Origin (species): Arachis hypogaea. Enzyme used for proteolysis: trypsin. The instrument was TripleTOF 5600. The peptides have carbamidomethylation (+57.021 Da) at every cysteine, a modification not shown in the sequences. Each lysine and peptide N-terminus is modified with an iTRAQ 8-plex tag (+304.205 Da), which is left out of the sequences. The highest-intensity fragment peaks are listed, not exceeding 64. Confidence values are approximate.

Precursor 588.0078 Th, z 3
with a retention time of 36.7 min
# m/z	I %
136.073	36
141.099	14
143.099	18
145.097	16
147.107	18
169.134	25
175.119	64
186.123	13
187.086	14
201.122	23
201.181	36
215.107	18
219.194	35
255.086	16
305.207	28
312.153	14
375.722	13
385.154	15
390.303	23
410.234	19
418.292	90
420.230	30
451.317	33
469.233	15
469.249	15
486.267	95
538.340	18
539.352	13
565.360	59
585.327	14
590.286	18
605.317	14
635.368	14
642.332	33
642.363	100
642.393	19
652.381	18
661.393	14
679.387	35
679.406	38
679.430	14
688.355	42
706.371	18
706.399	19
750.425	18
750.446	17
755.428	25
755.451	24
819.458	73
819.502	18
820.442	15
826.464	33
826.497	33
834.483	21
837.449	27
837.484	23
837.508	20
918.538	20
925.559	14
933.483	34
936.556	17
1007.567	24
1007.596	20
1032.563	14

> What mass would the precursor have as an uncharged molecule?
That works out to 1761.002 Da: (m/z − 1.00728) × 3.

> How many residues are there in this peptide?
The peptide is 14 residues long.

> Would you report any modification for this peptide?
Negative.

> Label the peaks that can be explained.
y1 +R = 175.119, y4 +PVD = 486.267, y5 +V = 585.327, y6 +G = 642.363, y7 +L = 755.451, y8 +A = 826.464, y9 +V = 925.559, b1 +I = 418.292, b2 +F = 565.360, b3 +N = 679.406, b4 +A = 750.446, b5 +S = 837.484, b6 +V = 936.556, b7 +A = 1007.596, y4-NH3 = 469.233, b3-H2O = 661.393, b5-H2O = 819.458, b5-NH3 = 820.442, b6-H2O = 918.538, a1 = 390.303, internal PVD = 312.153

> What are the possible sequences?
IFNASVALGVPVDR [0.99]

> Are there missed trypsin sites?
No site was missed.